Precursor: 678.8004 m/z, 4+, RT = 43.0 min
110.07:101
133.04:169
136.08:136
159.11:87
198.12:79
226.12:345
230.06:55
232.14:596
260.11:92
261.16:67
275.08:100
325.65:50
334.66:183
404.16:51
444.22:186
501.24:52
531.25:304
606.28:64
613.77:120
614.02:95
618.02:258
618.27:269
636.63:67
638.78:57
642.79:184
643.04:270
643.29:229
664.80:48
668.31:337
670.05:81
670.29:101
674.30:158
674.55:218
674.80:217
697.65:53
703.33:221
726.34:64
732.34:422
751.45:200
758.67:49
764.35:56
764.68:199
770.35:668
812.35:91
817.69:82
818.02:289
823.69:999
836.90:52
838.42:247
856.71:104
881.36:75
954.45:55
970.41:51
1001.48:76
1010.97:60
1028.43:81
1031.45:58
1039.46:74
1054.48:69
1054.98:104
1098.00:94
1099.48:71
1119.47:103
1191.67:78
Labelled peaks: 232.14 [y2], 444.22 [y4], 531.25 [y5], 668.31 [y6], 334.66 [y6²⁺], 838.42 [y8], 1001.48 [y9], 501.24 [y9²⁺], 1010.97 [y17²⁺], 1054.48 [y18²⁺], 703.33 [y18³⁺], 1098.00 [y19²⁺], 732.34 [y19³⁺], 770.35 [y20³⁺], 823.69 [y21³⁺], 618.02 [y21⁴⁺], 856.71 [y22³⁺], 642.79 [y22⁴⁺], 404.16 [b4], 325.65 [y6-H2O²⁺], 226.12 [b3-H2O], 674.55 [precursor-NH3⁴⁺], 260.11 [internal VC[+57.0215]], 275.08 [internal C[+57.0215]N], 110.07 [Imm-H], 133.04 [Imm-C(cam)], 136.08 [Imm-Y], 618.27 [y21⁴⁺ M+1], 643.04 [y22⁴⁺ M+1], 643.29 [y22⁴⁺ M+2], 674.80 [precursor-NH3⁴⁺ M+1], 1054.98 [y18²⁺ M+1]
Match: GSVC[+57.0215]NSSNSFH[+57.0215]SLNYYGIHSPDGR
How sure: medium
Measured neutral mass: 2711.172 Da

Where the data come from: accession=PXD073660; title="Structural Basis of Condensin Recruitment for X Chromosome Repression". The sample analysed here came from Caenorhabditis elegans. The sample: treatment: BS3 cross-linking; dose: 0.5 mM BS3; extract: in-gel trypsin digest of cross-linked bands. Cleaved with trypsin. Run on Orbitrap Ascend.